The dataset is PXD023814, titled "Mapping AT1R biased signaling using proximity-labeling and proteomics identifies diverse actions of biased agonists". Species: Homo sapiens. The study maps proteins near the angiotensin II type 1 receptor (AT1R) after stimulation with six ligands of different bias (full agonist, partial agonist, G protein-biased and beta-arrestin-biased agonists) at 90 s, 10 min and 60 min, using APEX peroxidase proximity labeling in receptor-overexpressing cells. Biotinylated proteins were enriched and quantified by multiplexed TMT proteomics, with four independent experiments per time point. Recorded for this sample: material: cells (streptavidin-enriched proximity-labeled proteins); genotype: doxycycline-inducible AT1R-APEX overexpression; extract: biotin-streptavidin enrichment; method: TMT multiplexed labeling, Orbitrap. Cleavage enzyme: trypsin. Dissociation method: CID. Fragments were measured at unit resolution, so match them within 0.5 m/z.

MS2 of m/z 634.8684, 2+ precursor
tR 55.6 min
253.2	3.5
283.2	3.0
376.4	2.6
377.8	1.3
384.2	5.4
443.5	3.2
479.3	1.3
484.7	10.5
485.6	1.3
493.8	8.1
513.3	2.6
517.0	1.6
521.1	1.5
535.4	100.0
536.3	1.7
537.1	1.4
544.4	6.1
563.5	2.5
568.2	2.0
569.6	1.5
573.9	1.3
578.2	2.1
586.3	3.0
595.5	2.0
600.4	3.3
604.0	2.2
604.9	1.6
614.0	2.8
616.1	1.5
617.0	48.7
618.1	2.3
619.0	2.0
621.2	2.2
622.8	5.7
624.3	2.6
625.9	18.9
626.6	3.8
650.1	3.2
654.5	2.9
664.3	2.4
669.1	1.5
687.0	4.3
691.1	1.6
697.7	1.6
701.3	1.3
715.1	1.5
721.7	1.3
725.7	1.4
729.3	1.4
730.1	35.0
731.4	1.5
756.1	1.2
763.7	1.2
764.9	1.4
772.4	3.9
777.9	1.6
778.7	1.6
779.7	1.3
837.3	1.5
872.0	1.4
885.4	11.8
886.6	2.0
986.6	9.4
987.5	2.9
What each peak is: 283.2 y2; 384.2 y3; 600.4 b4; 772.4 b6; 885.4 b7; 986.6 b8; 625.9 p-H2O++; 886.6 b7 isotope; 987.5 b8 isotope
Candidates:
* [+229.1629]-VTGLTALTTY, probability 65%